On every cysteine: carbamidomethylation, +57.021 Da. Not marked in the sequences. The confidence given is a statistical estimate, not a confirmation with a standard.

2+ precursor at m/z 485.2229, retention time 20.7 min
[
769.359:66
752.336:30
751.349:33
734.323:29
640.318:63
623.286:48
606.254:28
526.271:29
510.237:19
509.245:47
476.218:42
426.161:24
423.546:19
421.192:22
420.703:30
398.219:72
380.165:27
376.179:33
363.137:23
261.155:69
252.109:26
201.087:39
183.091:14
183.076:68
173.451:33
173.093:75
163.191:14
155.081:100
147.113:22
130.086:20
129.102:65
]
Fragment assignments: 147.11 (y1 +K); 261.16 (y2 +N); 398.22 (y3 +H); 526.27 (y4 +Q); 640.32 (y5 +N); 769.36 (y6 +E); 420.70 (y7 2+ +A); 201.09 (b2 +EA); 129.10 (y1-H2O); 130.09 (y1-NH3); 509.25 (y4-NH3); 623.29 (y5-NH3); 751.35 (y6-H2O); 752.34 (y6-NH3); 376.18 (y6-H2O 2+); 183.08 (b2-H2O); 426.16 (b4-H2O); 173.09 (a2); 476.22 (p-H2O 2+); 252.11 (int HN); 380.17 (int NQH)
ID: EAENQHNK, very strong
Mods: none
Elemental formula: C38H60N14O16
Explained intensity: 76%
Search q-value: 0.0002
Protein: Beta-1,4-glucuronyltransferase 1 (B4GAT1, O43505)
Location: 387-394
Taxon: Homo sapiens
Precursor neutral mass: 968.431 Da
Order not fixed by the main ion series: none

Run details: The sample analysed here came from Homo sapiens. Experimental condition: strain: HEK293T; material: cells; genotype: 3x-FLAG-viperin overexpression; treatment: anti-FLAG pull-down; extract: anti-FLAG immunoprecipitation. The protein sample was treated with trypsin for digestion. Recorded with HCD fragmentation (instrument: Orbitrap Fusion).